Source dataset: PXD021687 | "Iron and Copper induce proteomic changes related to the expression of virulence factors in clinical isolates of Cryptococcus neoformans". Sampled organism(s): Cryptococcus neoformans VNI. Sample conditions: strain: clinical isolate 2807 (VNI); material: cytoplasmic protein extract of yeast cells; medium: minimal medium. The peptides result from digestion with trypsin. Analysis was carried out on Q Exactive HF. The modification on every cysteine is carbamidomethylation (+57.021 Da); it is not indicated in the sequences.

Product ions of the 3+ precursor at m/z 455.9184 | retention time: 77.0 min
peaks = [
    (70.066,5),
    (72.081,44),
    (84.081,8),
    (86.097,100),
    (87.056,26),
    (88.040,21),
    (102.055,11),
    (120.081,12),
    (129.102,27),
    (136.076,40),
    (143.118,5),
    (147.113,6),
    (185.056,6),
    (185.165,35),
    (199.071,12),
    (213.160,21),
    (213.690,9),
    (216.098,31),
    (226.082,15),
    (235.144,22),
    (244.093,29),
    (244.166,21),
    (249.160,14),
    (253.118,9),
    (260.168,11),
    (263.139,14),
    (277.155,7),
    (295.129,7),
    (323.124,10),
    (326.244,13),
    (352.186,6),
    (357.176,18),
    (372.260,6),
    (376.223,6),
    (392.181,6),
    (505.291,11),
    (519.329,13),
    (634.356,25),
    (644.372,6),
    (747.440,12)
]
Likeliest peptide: NELVYLDFKPK
P(correct): 0.99
Could also be: none found
Modified residues: none; Elemental formula: C65H100N14O18; Monoisotopic mass: 1364.7340 Da; Error: -0.5 ppm; Cleavages seen: 8 of 10; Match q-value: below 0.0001; Source protein: CND01770-like protein (CNAG_01047, J9VTQ3); Residues: 98-108; Order not fixed by the main ion series: N1-E2, V4-Y5
What each peak is:
y1 147.11
y2 244.17
y3 372.26
y4 519.33
y4++ 260.17
y5 634.36
y6 747.44
y8++ 505.29
b2 244.09
b3 357.18
y1-H2O 129.10
b2-H2O 226.08
a1 87.06
a2 216.10
int LV-CO 185.17
int LV 213.16
int VY-CO 235.14
int YL-CO 249.16
int VY 263.14
int YL 277.16
int LVY 376.22
int YLD 392.18
Imm-P 70.07
Imm-V 72.08
Imm-K-NH3 84.08
Imm-L/I 86.10
Imm-D 88.04
Imm-E 102.06
Imm-F 120.08
Imm-Y 136.08